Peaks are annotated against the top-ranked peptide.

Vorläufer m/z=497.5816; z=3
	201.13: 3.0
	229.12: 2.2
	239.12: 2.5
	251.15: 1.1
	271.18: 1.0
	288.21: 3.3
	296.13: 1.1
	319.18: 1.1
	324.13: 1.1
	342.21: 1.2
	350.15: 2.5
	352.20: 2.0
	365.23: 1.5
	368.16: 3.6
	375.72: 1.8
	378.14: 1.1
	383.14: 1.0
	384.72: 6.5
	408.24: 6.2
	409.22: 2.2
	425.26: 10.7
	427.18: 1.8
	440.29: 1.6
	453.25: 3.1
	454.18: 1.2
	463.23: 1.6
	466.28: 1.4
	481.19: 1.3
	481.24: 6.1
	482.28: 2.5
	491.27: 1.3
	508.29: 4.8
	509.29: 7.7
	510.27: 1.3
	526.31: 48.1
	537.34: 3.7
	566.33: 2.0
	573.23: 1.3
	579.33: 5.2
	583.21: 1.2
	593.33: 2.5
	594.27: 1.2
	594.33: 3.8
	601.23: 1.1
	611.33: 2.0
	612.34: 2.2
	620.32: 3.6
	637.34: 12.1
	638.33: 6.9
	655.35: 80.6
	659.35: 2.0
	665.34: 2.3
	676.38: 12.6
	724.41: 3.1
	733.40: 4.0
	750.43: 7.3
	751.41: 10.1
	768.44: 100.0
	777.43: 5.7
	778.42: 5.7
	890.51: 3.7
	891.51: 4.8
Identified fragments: y3 +YAR = 409.22, y4 +V = 508.29, y5 +A = 579.33, y6 +P = 676.38, y7 +T = 777.43, y8 +L = 890.51, y11++ +ASH = 593.33, b5 = 601.23, y6-NH3 = 659.35, b5-H2O = 583.21, a5 = 573.23
Interpretation: C(pam)MASHLTPAVYAR (90%)
Molecular formula: C64H103N19O18S2
Monoisotopic mass: 1489.7170 Da
Error: +4.0 ppm
Explained intensity: 10%
Bond coverage: 7 of 12
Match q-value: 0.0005
Protein match: Creatine kinase U-type, mitochondrial (CKMT1A, P12532)
Location: 62-74
Observed mass: 1489.723 Da

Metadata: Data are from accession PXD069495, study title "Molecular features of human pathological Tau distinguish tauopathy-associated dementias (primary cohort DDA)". The sample under study is from Homo sapiens. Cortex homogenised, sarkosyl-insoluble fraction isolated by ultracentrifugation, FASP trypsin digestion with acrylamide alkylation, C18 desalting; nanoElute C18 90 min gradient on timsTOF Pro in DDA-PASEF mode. Digestion enzyme: trypsin. What were the spectra measured on? timsTOF Pro.